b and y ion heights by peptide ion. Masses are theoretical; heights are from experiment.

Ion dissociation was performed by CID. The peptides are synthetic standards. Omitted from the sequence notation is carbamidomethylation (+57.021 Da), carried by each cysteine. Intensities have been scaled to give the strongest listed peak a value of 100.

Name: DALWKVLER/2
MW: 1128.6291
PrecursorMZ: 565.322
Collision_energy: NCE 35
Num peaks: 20
175.119 8 y1
187.071 11 b2
300.155 30 b3
304.162 7 y2
322.708 3 y5²⁺
357.203 1 b6²⁺
415.748 41 y6²⁺
417.246 34 y3
472.290 50 y7²⁺
478.266 1 b8²⁺
486.235 21 b4
507.808 90 y8²⁺
516.314 81 y4
614.330 2 b5
644.409 100 y5
713.398 14 b6
826.482 5 b7
830.488 76 y6
943.572 5 y7
955.525 10 b8

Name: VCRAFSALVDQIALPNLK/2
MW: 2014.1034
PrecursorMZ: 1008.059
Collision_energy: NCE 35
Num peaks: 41
374.240 2 y3
416.207 2 b3
471.293 52 y4
487.245 1 b4
506.295 1 y9²⁺
560.284 2 b10²⁺
584.377 9 y5
612.372 1 y11²⁺
624.314 2 b11²⁺
634.313 2 b5
655.414 12 y6
680.856 2 b12²⁺
691.406 1 y13²⁺
716.374 2 b13²⁺
721.345 2 b6
768.498 5 y7
772.916 2 b14²⁺
792.382 6 b7
821.443 1 b15²⁺
878.464 9 b16²⁺
878.509 9 y16²⁺
896.556 27 y8
905.466 12 b8
958.525 2 y17²⁺
1004.535 1 b9
1011.583 1 y9
1110.652 7 y10
1119.562 53 b10
1223.736 3 y11
1247.620 9 b11
1294.773 2 y12
1360.704 17 b12
1381.805 4 y13
1431.741 22 b13
1528.873 2 y14
1544.825 100 b14
1599.911 2 y15
1641.878 1 b15
1755.921 3 b16
1756.012 3 y16
1869.005 2 b17

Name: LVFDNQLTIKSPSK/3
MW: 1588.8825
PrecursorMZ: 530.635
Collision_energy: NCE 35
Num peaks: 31
166.102 1 y3²⁺
213.160 100 b2
234.145 1 y2
330.208 1 y6²⁺
331.198 2 y3
360.228 8 b3
380.732 12 y7²⁺
418.230 8 y4
437.274 4 y8²⁺
475.255 6 b4
501.303 6 y9²⁺
546.325 3 y5
558.325 22 y10²⁺
615.838 42 y11²⁺
630.353 1 b11²⁺
659.409 3 y6
678.880 1 b12²⁺
689.372 9 y12²⁺
717.357 2 b6
722.396 2 b13²⁺
738.906 59 y13²⁺
760.456 3 y7
830.441 2 b7
873.540 1 y8
931.488 1 b8
1001.599 1 y9
1044.572 1 b9
1115.642 1 y10
1172.667 1 b10
1230.669 1 y11
1259.699 1 b11

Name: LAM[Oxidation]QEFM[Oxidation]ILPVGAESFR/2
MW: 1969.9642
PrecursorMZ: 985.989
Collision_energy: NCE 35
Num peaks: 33
322.187 1 y2
332.164 1 b3
409.219 3 y3
460.222 1 b4
488.267 1 y9²⁺
538.262 5 y4
589.265 3 b5
609.299 2 y5
618.326 1 y11²⁺
666.321 16 y6
736.333 3 b6
756.382 1 y13²⁺
765.389 1 y7
820.411 2 y14²⁺
862.442 100 y8
883.369 4 b7
893.929 3 y15²⁺
929.447 2 y16²⁺
975.526 21 y9
996.453 7 b8
1088.610 6 y10
1109.537 47 b9
1206.590 1 b10
1235.645 5 y11
1305.658 8 b11
1362.680 2 b12
1382.714 9 y12
1433.717 2 b13
1511.756 3 y13
1562.759 2 b14
1639.815 1 y14
1649.791 1 b15
1796.860 2 b16